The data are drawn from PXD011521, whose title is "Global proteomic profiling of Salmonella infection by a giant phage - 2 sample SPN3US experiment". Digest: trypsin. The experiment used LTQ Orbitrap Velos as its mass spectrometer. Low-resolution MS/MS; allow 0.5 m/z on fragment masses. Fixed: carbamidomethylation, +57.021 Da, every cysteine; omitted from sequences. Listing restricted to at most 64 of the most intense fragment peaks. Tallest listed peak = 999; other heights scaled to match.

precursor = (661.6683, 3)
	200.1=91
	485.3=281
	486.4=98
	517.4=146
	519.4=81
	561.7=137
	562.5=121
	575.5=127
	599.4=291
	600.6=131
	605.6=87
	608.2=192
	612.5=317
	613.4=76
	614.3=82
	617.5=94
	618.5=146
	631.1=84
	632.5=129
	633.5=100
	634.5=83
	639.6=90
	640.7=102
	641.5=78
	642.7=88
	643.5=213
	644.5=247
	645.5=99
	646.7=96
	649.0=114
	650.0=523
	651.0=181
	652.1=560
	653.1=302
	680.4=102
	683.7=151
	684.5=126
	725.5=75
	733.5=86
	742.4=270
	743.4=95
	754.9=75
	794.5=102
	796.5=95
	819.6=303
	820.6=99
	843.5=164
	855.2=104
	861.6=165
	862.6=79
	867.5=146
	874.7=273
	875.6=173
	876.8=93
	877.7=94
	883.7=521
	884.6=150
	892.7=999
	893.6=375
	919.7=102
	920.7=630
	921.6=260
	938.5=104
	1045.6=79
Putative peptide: AQPDLAEAAATTTE[+14.0157]NPLQK
Match confidence: 0.90
Could also be: none
PTMs: methylation on E14 | Molecular formula: C84H139N23O32 | Precursor error: -6.3 ppm | Matched intensity: 32% | Residues the ladder does not order: A1-Q2, P3-A8, P16-L17, Q18-K19
Annotation:
| m/z | ion |
|---|---|
| 200.1 | b2 |
| 485.3 | y4 |
| 486.4 | y4 iso1 |
| 599.4 | y5 |
| 600.6 | y5 iso1 |
| 612.5 | b13-H2O++ |
| 742.4 | y6 |
| 743.4 | y6 iso1 |
| 796.5 | b8 |
| 843.5 | y7 |
| 855.2 | b17++ |
| 867.5 | b9 |
| 883.7 | y17-H2O++ |
| 892.7 | y17++ |
| 938.5 | b10 |
| 1045.6 | y9 |